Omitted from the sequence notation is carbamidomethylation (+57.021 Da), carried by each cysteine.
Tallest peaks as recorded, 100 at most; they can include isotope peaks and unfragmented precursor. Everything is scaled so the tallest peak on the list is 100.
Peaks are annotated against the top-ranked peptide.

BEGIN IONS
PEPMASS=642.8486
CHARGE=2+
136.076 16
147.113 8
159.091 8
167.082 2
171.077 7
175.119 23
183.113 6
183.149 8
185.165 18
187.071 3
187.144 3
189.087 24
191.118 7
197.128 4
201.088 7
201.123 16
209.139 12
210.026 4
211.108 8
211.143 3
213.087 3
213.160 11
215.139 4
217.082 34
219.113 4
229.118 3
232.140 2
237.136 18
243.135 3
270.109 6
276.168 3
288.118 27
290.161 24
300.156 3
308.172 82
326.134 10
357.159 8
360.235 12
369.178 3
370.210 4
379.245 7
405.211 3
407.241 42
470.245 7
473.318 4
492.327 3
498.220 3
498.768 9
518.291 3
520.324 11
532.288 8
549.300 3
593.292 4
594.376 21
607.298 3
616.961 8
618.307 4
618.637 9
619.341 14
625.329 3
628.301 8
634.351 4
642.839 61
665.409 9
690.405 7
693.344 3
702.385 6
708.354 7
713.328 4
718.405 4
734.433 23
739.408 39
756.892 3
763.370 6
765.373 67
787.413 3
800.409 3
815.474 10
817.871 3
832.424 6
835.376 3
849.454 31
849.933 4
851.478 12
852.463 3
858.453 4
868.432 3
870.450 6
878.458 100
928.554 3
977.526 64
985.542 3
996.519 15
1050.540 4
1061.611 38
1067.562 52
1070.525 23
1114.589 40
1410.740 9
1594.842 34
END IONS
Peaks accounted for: 175.119 y(1) +R, 708.354 y(6), 765.373 y(7) +G, 878.458 y(8) +I, 977.526 y(9) +V, 1114.589 y(10) +H, 308.172 b(3) +GLH, 407.241 b(4) +V, 520.324 b(5) +I, 290.161 b(3)-H2O, 379.245 a(4), 492.327 a(5)
Putative peptide: GLHVIGTMAMVR (secure)
PTMs: none; Monoisotopic mass: 1283.6842 Da; Share of listed intensity explained: 35%; Cleavages seen: 6 of 11; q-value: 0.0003; From protein: Cytosol aminopeptidase domain-containing protein (NEMVEDRAFT_v1g189660, A7SGM8); Residues: 309-320; Species: Nematostella vectensis; Observed mass: 1283.683 Da; Residues whose order the peaks leave open: G1-L2, T7-V11

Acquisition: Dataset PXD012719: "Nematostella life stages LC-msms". Sample: Nematostella vectensis. Digestion enzyme: trypsin. Instrument used: Q Exactive. Fragments with a clear isotope pattern were recalculated as singly charged ions.